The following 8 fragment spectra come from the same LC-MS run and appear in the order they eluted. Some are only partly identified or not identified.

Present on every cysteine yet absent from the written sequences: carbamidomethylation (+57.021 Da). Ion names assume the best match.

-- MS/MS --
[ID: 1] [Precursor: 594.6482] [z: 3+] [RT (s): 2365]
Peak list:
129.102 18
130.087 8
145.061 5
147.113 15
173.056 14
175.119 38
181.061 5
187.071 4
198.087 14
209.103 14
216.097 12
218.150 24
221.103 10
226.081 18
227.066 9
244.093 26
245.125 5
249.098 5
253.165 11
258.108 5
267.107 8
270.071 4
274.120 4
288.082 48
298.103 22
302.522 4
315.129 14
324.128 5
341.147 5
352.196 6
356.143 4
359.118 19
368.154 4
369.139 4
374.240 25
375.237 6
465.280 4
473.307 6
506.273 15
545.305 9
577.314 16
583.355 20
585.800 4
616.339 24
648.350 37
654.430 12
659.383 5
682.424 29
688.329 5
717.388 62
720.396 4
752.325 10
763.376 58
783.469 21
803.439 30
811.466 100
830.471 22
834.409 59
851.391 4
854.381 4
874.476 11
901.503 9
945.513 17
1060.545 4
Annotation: {"y1": 175.119, "y2-NH3": 245.125, "b2-NH3": 253.165, "internal ADA": 258.108, "internal AAM": 274.120, "internal HAD": 324.128, "y3": 375.237, "y4": 506.273, "y5": 577.314, "b5": 583.355, "y6": 648.350, "a6": 654.430, "b6": 682.424, "y7": 763.376, "a7": 783.469, "b7": 811.466, "y8": 834.409}
Interpretation: LRELAVEHADAAMLSR - confident, 99%
Formula: C75H128N24O24S
Bond coverage: 10 of 15
Precursor neutral mass: 1780.923 Da
Probably co-isolated: ITHLPTGLVVSM[Oxidation]QNEK (3+, m/z 594.98): y1 147.113, b3 352.196, b4 465.280, y6 752.325, y7 851.391

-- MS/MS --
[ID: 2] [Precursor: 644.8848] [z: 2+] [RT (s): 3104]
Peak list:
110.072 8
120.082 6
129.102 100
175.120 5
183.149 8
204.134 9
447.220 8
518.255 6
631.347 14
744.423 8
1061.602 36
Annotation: {"Imm-F": 120.082, "y1-H2O": 129.102, "y2": 204.134, "y5": 447.220, "y6": 518.255, "y7": 631.347, "y8": 744.423, "y11": 1061.602}
Interpretation: KVFGIILAGGEGK - confident, 99%
Formula: C60H101N15O16
Bond coverage: 6 of 12
Precursor neutral mass: 1287.755 Da

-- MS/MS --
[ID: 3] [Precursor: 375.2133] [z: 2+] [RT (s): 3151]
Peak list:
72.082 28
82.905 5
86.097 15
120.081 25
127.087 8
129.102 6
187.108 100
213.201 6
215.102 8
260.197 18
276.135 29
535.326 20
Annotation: {"Imm-V": 72.082, "Imm-L/I": 86.097, "Imm-F": 120.081, "y1-H2O": 129.102, "a2": 187.108, "b2": 215.102, "y2": 260.197, "internal GAF": 276.135, "y5": 535.326}
Interpretation: DVGAFLK - probable, 85%
Formula: C35H56N8O10
Bond coverage: 2 of 6
Precursor neutral mass: 748.412 Da

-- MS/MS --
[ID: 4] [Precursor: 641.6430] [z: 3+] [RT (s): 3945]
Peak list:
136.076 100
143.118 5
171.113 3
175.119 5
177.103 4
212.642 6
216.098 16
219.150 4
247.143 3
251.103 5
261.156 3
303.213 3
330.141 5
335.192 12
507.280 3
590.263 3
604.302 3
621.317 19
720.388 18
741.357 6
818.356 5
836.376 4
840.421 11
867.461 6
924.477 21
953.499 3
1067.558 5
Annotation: {"Imm-Y": 136.076, "internal GL-CO": 143.118, "internal GL": 171.113, "internal FV-CO": 219.150, "internal FV": 247.143, "y3": 335.192, "y5": 507.280, "y6": 621.317, "y7": 720.388, "b8": 836.376, "y8": 867.461, "y9": 924.477}
Interpretation: QTGYTGLDYGFVNTASTK - probable, 90%
Formula: C85H127N21O30
Bond coverage: 7 of 17
Precursor neutral mass: 1921.907 Da
Probably co-isolated: SQNLVFGEFGGK (2+, m/z 641.82): b2 216.098, y3 261.156, b3 330.141, y7 741.357, y8 840.421

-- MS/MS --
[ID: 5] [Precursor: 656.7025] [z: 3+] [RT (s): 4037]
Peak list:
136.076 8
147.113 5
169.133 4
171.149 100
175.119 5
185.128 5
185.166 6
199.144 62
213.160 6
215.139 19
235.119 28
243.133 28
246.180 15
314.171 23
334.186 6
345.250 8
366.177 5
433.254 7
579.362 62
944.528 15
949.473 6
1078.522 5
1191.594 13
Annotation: {"y1": 147.113, "a2": 171.149, "internal AI": 185.128, "internal VL-CO": 185.166, "b2": 199.144, "internal VL": 213.160, "internal LE-CO": 215.139, "internal PH": 235.119, "internal LE": 243.133, "y2": 246.180, "internal LEA": 314.171, "internal PHV": 334.186, "y3": 345.250, "internal HLD": 366.177, "internal PHVV": 433.254, "y5": 579.362, "y8": 944.528}
Interpretation: VVLEAIADNVHLDPHVVK - probable, 90%
Formula: C89H146N24O26
Bond coverage: 6 of 17
Precursor neutral mass: 1967.086 Da

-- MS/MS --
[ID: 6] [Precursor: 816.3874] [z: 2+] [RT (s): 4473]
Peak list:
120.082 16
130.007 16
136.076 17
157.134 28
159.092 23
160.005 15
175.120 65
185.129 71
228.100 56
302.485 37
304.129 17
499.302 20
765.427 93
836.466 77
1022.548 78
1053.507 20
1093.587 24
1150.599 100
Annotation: {"Imm-F": 120.082, "Imm-Y": 136.076, "Imm-W": 159.092, "y1": 175.120, "y7": 765.427, "y8": 836.466, "y9": 1022.548, "y10": 1093.587, "y11": 1150.599}
Interpretation: GCTYGAWAGTATFIR - probable, 90%
Formula: C73H106N20O21S
Bond coverage: 6 of 14
Precursor neutral mass: 1630.760 Da

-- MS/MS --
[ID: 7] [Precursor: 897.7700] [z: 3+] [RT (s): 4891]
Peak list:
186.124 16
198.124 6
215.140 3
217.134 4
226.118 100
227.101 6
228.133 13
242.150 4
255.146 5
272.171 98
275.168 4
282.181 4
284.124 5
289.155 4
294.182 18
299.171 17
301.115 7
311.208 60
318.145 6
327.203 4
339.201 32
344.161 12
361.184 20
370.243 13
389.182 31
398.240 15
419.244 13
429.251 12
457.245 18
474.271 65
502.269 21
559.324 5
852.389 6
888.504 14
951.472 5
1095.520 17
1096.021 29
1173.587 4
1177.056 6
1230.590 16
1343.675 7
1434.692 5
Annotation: {"a3": 198.124, "b3": 226.118, "internal PAL": 282.181, "internal PEG": 284.124, "a4": 311.208, "b4": 339.201, "y3": 419.244, "a5": 474.271, "b5": 502.269, "y7": 888.504, "y19^2": 1095.520, "y19^2 M+1": 1096.021, "y20^2": 1177.056}
Interpretation: GPALYPEGITTDESQEDRIAEMIR - possible, 60%
Precursor neutral mass: 2690.288 Da

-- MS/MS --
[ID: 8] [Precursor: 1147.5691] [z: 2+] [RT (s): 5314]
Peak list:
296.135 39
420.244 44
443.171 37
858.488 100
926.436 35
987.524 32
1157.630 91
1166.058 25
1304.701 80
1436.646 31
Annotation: {"b3": 296.135, "y4": 420.244, "b4": 443.171, "y8": 858.488, "b9-CH4SO": 926.436, "y9": 987.524, "y11": 1157.630, "y12": 1304.701, "b13": 1436.646}
Interpretation: TGHM[Oxidation]FASEIFGIEPDLITTAK - probable, 90%
Formula: C103H160N24O33S
Bond coverage: 7 of 20
Precursor neutral mass: 2293.124 Da

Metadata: In terms of species, the sample is from Microbacterium sp. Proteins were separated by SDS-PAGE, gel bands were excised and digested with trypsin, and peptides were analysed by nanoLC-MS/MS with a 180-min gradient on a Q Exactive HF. Digestion: trypsin. Mass spectrometer: Q Exactive HF.